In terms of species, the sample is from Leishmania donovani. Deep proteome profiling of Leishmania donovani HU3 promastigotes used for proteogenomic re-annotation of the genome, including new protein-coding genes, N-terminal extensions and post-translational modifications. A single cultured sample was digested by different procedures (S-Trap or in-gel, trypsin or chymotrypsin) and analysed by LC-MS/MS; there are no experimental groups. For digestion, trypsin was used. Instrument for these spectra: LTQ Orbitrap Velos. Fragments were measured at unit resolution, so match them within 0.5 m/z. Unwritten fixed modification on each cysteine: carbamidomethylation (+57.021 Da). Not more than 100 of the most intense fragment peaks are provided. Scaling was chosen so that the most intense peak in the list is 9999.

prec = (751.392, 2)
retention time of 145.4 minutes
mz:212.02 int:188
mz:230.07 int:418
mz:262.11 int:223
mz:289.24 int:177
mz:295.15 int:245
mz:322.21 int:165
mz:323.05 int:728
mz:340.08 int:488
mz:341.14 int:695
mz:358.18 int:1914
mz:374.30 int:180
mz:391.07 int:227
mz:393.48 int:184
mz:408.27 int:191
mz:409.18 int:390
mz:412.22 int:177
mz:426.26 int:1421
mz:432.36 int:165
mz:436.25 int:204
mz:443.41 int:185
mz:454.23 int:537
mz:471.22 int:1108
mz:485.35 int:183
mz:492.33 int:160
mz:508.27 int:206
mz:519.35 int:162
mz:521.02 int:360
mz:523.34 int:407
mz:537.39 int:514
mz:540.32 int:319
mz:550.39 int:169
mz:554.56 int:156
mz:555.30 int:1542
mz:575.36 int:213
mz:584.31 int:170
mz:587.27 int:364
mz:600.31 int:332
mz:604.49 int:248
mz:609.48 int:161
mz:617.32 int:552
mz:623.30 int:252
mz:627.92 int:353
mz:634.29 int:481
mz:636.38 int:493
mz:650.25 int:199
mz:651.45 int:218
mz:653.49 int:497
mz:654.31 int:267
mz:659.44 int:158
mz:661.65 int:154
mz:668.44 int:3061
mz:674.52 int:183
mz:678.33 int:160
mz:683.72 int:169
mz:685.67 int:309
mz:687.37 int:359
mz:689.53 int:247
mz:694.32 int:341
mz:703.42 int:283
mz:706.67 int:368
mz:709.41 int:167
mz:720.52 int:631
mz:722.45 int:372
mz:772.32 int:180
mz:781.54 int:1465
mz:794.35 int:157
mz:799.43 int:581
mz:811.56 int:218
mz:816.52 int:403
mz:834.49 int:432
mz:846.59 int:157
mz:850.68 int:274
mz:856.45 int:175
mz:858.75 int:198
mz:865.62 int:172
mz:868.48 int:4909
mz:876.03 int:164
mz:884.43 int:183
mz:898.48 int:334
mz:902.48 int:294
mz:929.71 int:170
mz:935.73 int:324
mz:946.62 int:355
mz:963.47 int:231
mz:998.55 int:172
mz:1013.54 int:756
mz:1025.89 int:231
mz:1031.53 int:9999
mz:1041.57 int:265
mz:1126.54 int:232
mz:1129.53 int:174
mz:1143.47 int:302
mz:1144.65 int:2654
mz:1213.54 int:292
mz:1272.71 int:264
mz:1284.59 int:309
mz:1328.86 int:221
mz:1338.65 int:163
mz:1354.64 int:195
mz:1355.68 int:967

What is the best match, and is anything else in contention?
DNQIYSIIEHAAK
Match probability: 0.99

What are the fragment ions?
- 289.24: y3
- 426.26: y4
- 555.30: y5
- 668.44: y6
- 781.54: y7
- 868.48: y8
- 1031.53: y9
- 1144.65: y10
- 1272.71: y11
- 230.07: b2
- 358.18: b3
- 471.22: b4
- 634.29: b5
- 834.49: b7
- 1213.54: b10
- 1284.59: b11
- 1355.68: b12
- 409.18: y4-17
- 537.39: y5-18
- 651.45: y6-17
- 1013.54: y9-18
- 1126.54: y10-18
- 340.08: b3-18
- 341.14: b3-17
- 454.23: b4-17
- 617.32: b5-17

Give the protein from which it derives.
phosphoglycerate mutase (2,3-diphosphoglycerate-independent) (CGC20_18760, A0A3Q8IWN1), residues 139 to 151 (other genes whose proteins hold it: 1).

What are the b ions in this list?
b2, b3, b4, b5, b7, b10, b11 and b12.

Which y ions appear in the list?
y3, y4, y5, y6, y7, y8, y9, y10 and y11.

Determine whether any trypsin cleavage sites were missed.
Count: 0.